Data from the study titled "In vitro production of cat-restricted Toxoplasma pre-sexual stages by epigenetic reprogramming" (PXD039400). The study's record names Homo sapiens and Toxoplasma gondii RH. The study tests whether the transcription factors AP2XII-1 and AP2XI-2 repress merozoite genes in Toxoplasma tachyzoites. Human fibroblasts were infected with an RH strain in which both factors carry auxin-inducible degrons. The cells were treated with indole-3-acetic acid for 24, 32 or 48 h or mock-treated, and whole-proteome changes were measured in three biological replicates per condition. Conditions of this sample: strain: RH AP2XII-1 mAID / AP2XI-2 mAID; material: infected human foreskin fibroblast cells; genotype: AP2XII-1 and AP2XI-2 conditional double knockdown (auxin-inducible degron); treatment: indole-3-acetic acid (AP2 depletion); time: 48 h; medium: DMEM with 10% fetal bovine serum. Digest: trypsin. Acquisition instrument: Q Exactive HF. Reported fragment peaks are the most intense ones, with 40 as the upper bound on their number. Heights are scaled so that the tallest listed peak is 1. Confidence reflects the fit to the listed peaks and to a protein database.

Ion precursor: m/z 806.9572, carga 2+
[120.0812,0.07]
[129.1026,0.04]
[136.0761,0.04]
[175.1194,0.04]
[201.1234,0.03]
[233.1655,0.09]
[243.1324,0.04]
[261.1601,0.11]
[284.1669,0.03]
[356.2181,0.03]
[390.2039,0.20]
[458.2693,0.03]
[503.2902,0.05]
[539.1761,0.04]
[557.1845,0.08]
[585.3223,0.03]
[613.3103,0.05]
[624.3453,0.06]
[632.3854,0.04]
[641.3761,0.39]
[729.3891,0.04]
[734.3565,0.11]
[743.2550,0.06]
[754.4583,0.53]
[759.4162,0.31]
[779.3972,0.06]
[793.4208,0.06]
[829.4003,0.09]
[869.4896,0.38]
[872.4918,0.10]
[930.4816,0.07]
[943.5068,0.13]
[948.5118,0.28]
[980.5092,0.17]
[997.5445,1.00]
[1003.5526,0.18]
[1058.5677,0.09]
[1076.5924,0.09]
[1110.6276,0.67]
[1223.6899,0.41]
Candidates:
1. FLELIQDLPLQQR | 99%
Modifications: none
Formula: C74H121N19O21
Calculated mass: 1611.8984 Da
Error: +0.9 ppm
Explained intensity: 61%
Residues whose order the peaks leave open: F1-L2, P9-Q12
Annotated peaks:
| m/z | ion |
|---|---|
| 175.1194 | y1 |
| 641.3761 | y5 |
| 754.4583 | y6 |
| 869.4896 | y7 |
| 997.5445 | y8 |
| 1110.6276 | y9 |
| 261.1601 | b2 |
| 390.2039 | b3 |
| 503.2902 | b4 |
| 624.3453 | y5-17 |
| 980.5092 | y8-17 |
| 233.1655 | a2 |
| 243.1324 | int LE |
| 356.2181 | int LEL |
| 120.0812 | immonium F |